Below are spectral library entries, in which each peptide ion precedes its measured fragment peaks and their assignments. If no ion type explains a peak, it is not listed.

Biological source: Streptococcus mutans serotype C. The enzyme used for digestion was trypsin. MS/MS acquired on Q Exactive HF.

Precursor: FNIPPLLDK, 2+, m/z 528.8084
-----
- 84.081|0.064 [imm K-NH3]
- 86.097|0.300 [imm L/I]
- 120.081|0.764 [imm F]
- 129.102|0.075 [y(1)-H2O]
- 130.086|0.027 [y(1)-NH3]
- 147.113|0.044 [y(1)]
- 183.150|0.028 [IP-CO internal]
- 195.112|0.013 [PP internal]
- 200.139|0.040 [NI-CO internal]
- 211.143|0.078 [IP internal]
- 228.134|0.011 [NI internal]
- 234.123|0.116 [a(2)]
- 245.092|0.188 [b(2)-NH3]
- 262.117|0.951 [b(2)]
- 308.195|0.072 [IPP internal]
- 324.228|0.015 [PLL internal]
- 341.710|0.069 [y(6)++]
- 358.174|0.011 [b(3)-NH3]
- 375.225|0.053 [y(3)]
- 421.279|0.100 [IPPL internal]
- 439.256|0.052 [PLLD internal]
- 488.308|0.029 [y(4)]
- 536.307|0.132 [PPLLD internal]
- 567.348|0.014 [y(5)-H2O]
- 585.359|0.249 [y(5)]
- 664.401|0.091 [y(6)-H2O]
- 682.412|1.000 [y(6)]
- 795.500|0.078 [y(7)]
-----
Estimated confidence: 99%

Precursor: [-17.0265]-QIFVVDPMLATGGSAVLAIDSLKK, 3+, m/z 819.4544
-----
- 197.129|0.210 [a(2)]
- 201.106|0.135 [PM-CO internal]
- 229.101|0.424 [PM internal]
- 314.171|0.116 [VVD internal]
- 342.183|0.124 [PML internal]
- 344.128|0.384 [DPM internal]
- 344.197|0.117 [a(3)]
- 372.191|1.000 [b(3)]
- 443.266|0.583 [a(4)]
- 457.207|0.134 [DPML internal]
- 471.260|0.536 [b(4)]
- 475.322|0.166 [y(4)]
- 590.346|0.136 [y(5)]
- 774.469|0.199 [y(7)]
- 886.499|0.581 [y(18)++]
- 986.619|0.150 [y(9)]
- 1144.688|0.147 [y(11)]
- 1201.703|0.130 [y(12)]
- 1202.711|0.150 [y(12) 13C]
- 1258.738|0.676 [y(13)]
- 1359.788|0.864 [y(14)]
- 1430.808|0.521 [y(15)]
- 1431.822|0.549 [y(15) 13C]
-----
Estimated confidence: 99%

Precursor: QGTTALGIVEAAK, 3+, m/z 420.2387
-----
- 129.102|0.949 [y(1)-H2O]
- 130.086|0.156 [y(1)-NH3]
- 147.113|0.657 [y(1)]
- 201.123|0.121 [y(2)-NH3]
- 218.150|0.334 [y(2)]
- 289.186|0.509 [y(3)]
- 300.156|0.354 [VEA internal]
- 370.171|0.091 [b(4)-H2O]
- 371.192|0.089 [VEAA internal]
- 400.220|0.092 [y(4)-H2O]
- 418.230|0.401 [y(4)]
- 441.210|0.150 [b(5)-H2O]
- 459.216|0.142 [b(5)]
- 517.299|1.000 [y(5)]
- 611.315|0.302 [b(7)-H2O]
- 630.383|0.093 [y(6)]
- 687.401|0.592 [y(7)]
-----
Estimated confidence: 99%